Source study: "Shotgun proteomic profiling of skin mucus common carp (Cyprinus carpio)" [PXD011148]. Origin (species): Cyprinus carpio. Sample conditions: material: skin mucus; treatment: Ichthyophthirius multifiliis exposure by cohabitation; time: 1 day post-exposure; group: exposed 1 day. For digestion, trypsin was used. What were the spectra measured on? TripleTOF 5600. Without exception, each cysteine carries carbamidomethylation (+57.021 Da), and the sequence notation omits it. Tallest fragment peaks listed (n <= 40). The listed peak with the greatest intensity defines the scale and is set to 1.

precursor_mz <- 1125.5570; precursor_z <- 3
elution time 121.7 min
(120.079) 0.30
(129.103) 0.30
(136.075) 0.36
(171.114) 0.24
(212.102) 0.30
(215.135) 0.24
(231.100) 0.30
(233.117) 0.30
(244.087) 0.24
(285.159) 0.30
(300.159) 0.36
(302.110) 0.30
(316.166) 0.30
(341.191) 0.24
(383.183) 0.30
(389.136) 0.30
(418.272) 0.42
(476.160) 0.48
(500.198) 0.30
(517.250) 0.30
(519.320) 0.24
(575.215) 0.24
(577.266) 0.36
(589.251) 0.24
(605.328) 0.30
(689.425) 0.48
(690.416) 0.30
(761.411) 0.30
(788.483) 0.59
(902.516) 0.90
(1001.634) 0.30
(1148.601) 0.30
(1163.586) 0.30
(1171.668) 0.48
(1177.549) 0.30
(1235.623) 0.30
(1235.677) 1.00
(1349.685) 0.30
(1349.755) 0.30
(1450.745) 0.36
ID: SSDGEIEGLTDEFKELEFLSM(ox)VNVGLTSLAK
Match probability: 0.90
Monoisotopic mass: 3373.6487 Da | Bond coverage: 8 of 30 | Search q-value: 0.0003 | Precursor neutral mass: 3373.649 Da | Stretches of unproven order: S1-E5, E7-L19, S20-V22, G25-L26, S28-K31
Peaks accounted for: 120.08 is immonium F, 129.10 is y1-H2O, 300.16 is internal GEI, 389.14 is internal SDGE, 418.27 is y4, 476.16 is b5, 519.32 is y5, 589.25 is b6, 689.43 is y7, 788.48 is y8, 902.52 is y9, 1235.62 is y22-NH3++, 1235.68 is y12